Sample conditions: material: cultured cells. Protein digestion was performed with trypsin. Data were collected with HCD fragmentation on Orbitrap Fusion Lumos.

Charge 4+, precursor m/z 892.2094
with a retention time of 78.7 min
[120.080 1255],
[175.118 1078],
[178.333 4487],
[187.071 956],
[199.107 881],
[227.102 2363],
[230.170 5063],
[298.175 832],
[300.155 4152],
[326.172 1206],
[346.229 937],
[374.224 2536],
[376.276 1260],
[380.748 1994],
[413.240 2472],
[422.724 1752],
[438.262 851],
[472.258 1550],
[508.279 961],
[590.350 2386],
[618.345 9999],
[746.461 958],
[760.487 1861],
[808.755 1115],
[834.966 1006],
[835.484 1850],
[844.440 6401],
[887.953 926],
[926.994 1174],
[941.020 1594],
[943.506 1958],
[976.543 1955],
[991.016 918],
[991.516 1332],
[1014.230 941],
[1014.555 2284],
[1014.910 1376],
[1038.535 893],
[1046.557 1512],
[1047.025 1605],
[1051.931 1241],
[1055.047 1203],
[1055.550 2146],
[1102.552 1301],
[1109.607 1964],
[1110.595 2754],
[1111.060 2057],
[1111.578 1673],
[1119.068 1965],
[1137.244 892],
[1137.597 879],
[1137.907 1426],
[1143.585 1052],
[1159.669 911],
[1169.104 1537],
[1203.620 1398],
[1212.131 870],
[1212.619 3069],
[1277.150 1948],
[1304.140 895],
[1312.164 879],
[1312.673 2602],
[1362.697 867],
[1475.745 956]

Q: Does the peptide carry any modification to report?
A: Yes, specifically a TMT 6/10/11-plex tag on the N-terminus and a TMT 6/10/11-plex tag on K26.

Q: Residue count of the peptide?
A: A total of 27 residues.

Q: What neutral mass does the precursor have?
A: Subtract 1.00728 from the m/z and multiply the result by 4: 3564.808 Da.

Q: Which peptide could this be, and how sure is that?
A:
1. (+229.16)-GSPFPEVAESVQQELESYRAQEDEVK(+229.16)R (high)

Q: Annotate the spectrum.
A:
| m/z | ion |
|---|---|
| 120.080 | imm(F) |
| 175.118 | y1 |
| 230.170 | cleaved tag |
| 300.155 | internal EVA |
| 326.172 | internal PEV |
| 346.229 | a2 |
| 374.224 | b2 |
| 380.748 | y4^2 |
| 438.262 | y5^2 |
| 508.279 | y10^3 |
| 590.350 | a4 |
| 618.345 | b4 |
| 760.487 | y4 |
| 844.440 | b6 |
| 887.953 | parent-17^4 |
| 943.506 | b7 |
| 991.016 | y14^2 |
| 991.516 | y14^2 isotope |
| 1014.555 | b8 |
| 1055.047 | y15^2 |
| 1055.550 | y15^2 isotope |
| 1119.068 | y16^2 |
| 1143.585 | b9 |
| 1203.620 | y18-17^2 |
| 1212.131 | y18^2 |
| 1212.619 | b10-18 |
| 1312.164 | y20^2 |
| 1312.673 | y20^2 isotope |

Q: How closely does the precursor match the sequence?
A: Theoretical m/z 892.2098; mass error -0.5 ppm.

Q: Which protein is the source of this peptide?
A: Sec1 family domain-containing protein 1 (SCFD1, Q8WVM8), residues 331 to 357.